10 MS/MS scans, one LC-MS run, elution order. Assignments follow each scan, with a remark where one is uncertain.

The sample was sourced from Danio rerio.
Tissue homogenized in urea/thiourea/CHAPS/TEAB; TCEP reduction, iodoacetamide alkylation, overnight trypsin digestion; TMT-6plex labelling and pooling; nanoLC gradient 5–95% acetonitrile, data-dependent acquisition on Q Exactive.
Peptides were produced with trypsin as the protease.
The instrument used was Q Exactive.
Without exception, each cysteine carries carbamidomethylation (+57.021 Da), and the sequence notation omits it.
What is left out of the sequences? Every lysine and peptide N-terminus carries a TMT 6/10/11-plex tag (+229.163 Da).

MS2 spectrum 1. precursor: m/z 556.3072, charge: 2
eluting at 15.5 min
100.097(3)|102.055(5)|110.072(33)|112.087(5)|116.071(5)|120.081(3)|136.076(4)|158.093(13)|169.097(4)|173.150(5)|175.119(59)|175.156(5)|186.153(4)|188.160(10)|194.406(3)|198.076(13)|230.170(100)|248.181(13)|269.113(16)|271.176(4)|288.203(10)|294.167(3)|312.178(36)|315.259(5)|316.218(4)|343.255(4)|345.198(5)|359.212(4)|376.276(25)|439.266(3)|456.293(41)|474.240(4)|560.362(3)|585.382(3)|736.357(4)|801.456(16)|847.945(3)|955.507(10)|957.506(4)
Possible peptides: no reliable match

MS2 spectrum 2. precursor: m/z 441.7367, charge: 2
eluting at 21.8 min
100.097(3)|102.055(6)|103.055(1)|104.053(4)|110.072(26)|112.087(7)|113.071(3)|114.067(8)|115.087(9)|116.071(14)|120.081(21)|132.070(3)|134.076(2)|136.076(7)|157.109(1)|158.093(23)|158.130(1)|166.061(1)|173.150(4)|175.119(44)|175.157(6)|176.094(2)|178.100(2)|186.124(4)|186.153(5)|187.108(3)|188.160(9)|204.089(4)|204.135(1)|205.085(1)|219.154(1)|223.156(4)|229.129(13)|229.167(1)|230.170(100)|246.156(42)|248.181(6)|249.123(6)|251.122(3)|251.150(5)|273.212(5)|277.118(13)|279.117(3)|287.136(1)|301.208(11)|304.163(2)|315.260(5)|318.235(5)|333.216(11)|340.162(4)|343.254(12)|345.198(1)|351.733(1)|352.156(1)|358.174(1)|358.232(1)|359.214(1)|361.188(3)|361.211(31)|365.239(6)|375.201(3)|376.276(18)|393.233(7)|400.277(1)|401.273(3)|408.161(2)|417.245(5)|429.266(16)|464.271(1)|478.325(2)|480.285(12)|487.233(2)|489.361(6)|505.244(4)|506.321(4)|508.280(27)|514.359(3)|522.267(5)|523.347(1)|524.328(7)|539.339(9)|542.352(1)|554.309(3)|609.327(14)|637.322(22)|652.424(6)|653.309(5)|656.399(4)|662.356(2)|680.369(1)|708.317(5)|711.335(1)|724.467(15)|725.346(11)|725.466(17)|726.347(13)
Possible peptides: unassigned

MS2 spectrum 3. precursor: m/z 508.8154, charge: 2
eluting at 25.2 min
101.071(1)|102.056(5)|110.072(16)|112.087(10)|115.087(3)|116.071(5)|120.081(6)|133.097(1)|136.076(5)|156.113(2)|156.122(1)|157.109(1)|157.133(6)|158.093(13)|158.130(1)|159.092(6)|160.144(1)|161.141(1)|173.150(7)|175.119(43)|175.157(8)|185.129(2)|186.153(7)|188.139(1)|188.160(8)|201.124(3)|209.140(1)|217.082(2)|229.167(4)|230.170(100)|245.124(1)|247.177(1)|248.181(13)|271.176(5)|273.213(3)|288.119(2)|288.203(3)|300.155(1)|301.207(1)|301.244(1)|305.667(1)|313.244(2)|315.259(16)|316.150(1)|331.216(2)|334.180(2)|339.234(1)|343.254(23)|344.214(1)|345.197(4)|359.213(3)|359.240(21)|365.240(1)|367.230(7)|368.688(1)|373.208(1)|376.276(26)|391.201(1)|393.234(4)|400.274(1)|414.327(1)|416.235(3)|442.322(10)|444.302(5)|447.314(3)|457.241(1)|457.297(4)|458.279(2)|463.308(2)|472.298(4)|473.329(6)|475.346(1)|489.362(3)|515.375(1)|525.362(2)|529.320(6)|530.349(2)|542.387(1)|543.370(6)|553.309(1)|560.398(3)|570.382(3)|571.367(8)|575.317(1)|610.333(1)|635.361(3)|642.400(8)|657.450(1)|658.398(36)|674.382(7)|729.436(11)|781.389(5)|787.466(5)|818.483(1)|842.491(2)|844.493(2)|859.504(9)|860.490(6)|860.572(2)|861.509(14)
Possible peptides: unknown

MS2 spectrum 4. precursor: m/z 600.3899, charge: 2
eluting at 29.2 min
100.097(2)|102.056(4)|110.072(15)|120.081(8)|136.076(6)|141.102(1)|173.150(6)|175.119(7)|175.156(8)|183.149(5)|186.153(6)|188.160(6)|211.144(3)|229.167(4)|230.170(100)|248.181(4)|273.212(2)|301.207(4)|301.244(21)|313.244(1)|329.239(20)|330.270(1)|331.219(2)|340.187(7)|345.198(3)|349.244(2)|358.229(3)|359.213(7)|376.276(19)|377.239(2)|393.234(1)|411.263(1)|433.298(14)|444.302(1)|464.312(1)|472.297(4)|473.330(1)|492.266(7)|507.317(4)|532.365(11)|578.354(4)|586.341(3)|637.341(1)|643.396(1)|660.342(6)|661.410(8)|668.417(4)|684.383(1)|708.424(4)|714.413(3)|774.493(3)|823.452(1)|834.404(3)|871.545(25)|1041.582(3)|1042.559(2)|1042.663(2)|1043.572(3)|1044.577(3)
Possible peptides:
1. VPLEVGK | 95%
Formula: C50[13C]8H100N10[15N]2O14; Precursor mass error: -3.2 ppm; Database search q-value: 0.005
Annotation: [(102.06, "immonium E"), (230.17, "intact tag"), (301.24, "a1"), (329.24, "b1"), (340.19, "int PLE"), (376.28, "y1"), (433.30, "y2"), (532.37, "y3"), (643.40, "y4-H2O"), (661.41, "y4"), (668.42, "b4"), (774.49, "y5"), (871.55, "y6")]

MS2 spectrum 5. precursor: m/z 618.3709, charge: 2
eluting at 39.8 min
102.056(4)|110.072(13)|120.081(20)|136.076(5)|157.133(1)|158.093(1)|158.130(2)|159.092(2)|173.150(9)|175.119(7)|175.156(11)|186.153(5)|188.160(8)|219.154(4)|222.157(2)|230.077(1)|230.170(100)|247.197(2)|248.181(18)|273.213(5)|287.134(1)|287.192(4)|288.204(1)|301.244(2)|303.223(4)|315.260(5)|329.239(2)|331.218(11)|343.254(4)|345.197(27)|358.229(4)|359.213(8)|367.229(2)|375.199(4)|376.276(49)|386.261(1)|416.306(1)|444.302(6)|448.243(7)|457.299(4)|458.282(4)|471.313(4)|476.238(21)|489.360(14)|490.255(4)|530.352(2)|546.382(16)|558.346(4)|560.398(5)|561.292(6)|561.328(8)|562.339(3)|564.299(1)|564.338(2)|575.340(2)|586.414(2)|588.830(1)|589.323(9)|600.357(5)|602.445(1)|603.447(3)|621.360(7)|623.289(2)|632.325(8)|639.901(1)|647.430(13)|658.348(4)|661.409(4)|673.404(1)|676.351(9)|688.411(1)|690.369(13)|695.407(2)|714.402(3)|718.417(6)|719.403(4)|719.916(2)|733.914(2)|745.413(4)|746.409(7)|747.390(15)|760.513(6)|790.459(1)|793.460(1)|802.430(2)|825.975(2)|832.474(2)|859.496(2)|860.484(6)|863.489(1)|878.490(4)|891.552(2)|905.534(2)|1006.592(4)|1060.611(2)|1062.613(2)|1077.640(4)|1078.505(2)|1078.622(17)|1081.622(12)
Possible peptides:
1. DMISALK | 90%
Formula: C49[13C]8H100N10[15N]2O15S; Precursor mass error: -7.2 ppm; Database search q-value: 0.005
Annotation: [(230.17, "intact tag"), (345.20, "b1"), (376.28, "y1"), (448.24, "a2"), (476.24, "b2"), (489.36, "y2"), (560.40, "y3"), (561.33, "a3"), (589.32, "b3"), (647.43, "y4"), (658.35, "b4-H2O"), (676.35, "b4"), (747.39, "b5"), (760.51, "y5"), (891.55, "y6")]
Likely also present: EMAALIK (2+, m/z 617.38): b2 490.26, b3 561.29, y3 602.45, b4 632.33, b5 745.41

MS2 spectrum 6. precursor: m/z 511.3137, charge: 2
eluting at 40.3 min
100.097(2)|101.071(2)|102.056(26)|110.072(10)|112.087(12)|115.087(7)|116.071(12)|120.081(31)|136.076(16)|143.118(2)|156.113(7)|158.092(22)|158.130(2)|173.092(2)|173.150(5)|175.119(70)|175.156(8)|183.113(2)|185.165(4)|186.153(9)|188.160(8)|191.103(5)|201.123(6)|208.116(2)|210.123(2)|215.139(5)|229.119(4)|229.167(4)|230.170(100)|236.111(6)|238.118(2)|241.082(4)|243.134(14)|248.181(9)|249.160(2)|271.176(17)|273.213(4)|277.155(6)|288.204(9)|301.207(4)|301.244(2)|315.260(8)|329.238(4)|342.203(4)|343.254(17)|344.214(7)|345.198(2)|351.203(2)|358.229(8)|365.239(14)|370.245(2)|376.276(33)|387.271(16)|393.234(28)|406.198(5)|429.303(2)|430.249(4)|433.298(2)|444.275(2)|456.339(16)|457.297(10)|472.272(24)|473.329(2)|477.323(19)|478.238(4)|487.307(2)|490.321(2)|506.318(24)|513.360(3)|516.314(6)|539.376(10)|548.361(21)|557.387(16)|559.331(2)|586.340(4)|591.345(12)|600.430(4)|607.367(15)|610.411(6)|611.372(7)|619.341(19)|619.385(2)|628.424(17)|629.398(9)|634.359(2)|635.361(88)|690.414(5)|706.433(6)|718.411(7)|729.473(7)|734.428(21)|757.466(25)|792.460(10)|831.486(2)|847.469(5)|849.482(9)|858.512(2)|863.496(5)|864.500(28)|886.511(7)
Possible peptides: unidentified

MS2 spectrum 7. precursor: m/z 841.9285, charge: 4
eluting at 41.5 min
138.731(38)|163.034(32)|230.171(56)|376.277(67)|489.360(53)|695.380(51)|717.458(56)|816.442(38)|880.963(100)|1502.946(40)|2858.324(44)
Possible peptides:
1. MSPKPSTSDIEEVSDSTPDGEPMIK | 90%
Formula: C135[13C]12H241N30[15N]3O51S2; Precursor mass error: -5.5 ppm; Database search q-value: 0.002
Annotation: [(230.17, "intact tag"), (376.28, "y1"), (489.36, "y2"), (695.38, "b9^2"), (717.46, "y4"), (816.44, "b11^2"), (880.96, "b12^2")]

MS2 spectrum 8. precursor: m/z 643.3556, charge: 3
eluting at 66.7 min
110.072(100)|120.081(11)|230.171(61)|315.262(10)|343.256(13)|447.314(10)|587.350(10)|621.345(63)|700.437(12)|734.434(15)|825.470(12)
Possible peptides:
1. LYDLNHNEIGELIR | 80%
Annotation: [(110.07, "immonium H"), (230.17, "intact tag"), (315.26, "a1"), (343.26, "b1"), (587.35, "y5"), (621.35, "b3"), (700.44, "y6"), (734.43, "b4")]

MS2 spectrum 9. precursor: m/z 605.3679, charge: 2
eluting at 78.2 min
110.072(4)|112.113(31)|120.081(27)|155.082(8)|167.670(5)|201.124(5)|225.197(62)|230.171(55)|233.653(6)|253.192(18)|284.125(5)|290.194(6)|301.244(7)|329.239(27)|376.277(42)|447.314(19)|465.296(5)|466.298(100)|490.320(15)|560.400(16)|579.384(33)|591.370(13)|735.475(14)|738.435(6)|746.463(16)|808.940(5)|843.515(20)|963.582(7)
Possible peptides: no peptide assigned
Several fragments fit a peptide of similar m/z: VHLVGIDIFTNK (3+, m/z 605.37): y1 376.28, b2 466.30, y2 490.32, b3 579.38, y3 591.37, b5 735.48, y4 738.44, b7 963.58

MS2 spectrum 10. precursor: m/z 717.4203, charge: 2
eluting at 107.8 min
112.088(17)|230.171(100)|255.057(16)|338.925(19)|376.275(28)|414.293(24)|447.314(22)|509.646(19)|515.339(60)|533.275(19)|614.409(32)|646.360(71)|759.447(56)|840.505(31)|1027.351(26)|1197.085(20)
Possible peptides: no peptide assigned